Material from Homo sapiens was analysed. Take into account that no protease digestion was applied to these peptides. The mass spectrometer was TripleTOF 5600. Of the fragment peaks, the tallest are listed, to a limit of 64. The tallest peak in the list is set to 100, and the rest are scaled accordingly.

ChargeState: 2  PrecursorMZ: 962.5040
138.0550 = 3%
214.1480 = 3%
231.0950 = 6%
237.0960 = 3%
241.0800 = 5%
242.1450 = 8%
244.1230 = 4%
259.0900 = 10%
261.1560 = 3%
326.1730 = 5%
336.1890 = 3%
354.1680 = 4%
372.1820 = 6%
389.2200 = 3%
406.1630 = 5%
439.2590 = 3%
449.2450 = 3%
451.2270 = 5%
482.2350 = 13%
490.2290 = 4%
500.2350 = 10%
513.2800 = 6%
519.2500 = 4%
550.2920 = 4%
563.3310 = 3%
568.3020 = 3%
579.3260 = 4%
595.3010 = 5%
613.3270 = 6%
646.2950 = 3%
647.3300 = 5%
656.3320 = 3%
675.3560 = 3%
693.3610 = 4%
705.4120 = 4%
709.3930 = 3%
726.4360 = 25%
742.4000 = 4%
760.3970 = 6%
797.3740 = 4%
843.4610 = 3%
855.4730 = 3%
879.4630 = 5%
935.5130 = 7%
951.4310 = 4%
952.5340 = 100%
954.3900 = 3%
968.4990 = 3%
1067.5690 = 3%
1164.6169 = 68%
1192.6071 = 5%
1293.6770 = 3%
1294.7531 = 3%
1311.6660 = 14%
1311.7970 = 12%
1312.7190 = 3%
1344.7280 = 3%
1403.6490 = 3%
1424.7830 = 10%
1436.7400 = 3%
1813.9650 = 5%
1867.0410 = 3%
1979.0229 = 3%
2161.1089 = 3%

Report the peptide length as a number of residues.
Peptide length = 16 residues.

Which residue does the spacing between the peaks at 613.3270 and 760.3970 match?
Subtraction gives 147.0700, which matches the residue mass of phenylalanine (F) (147.0684).

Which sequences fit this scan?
{"EEIQLFPDPEPVRNLQ": "99%"}

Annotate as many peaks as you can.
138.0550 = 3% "none"
214.1480 = 3% "none"
231.0950 = 6% "a2+"
237.0960 = 3% "none"
241.0800 = 5% "b2-H2O+"
242.1450 = 8% "none"
244.1230 = 4% "none"
259.0900 = 10% "b2+"
261.1560 = 3% "none"
326.1730 = 5% "internal EPV"
336.1890 = 3% "none"
354.1680 = 4% "b3-H2O+"
372.1820 = 6% "b3+"
389.2200 = 3% "internal QLF"
406.1630 = 5% "none"
439.2590 = 3% "none"
449.2450 = 3% "none"
451.2270 = 5% "none"
482.2350 = 13% "b4-H2O+"
490.2290 = 4% "none"
500.2350 = 10% "b4+"
513.2800 = 6% "y4-NH3+"
519.2500 = 4% "none"
550.2920 = 4% "none"
563.3310 = 3% "none"
568.3020 = 3% "none"
579.3260 = 4% "internal PEPVR"
595.3010 = 5% "b5-H2O+"
613.3270 = 6% "b5+"
646.2950 = 3% "none"
647.3300 = 5% "y11-H2O++"
656.3320 = 3% "y11++"
675.3560 = 3% "none"
693.3610 = 4% "none"
705.4120 = 4% "none"
709.3930 = 3% "y6-NH3+"
726.4360 = 25% "y6+"
742.4000 = 4% "b6-H2O+"
760.3970 = 6% "b6+"
797.3740 = 4% "none"
843.4610 = 3% "none"
855.4730 = 3% "y7+"
879.4630 = 5% "none"
935.5130 = 7% "y8-NH3+"
951.4310 = 4% "none"
952.5340 = 100% "y8+"
954.3900 = 3% "none"
968.4990 = 3% "none"
1067.5690 = 3% "y9+"
1164.6169 = 68% "y10+"
1192.6071 = 5% "none"
1293.6770 = 3% "y11-H2O+"
1294.7531 = 3% "none"
1311.6660 = 14% "y11+"
1311.7970 = 12% "none"
1312.7190 = 3% "none"
1344.7280 = 3% "none"
1403.6490 = 3% "none"
1424.7830 = 10% "y12+"
1436.7400 = 3% "none"
1813.9650 = 5% "none"
1867.0410 = 3% "none"
1979.0229 = 3% "none"
2161.1089 = 3% "none"

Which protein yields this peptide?
Semaphorin-4A (SEMA4A, Q9H3S1), residues 458 to 473.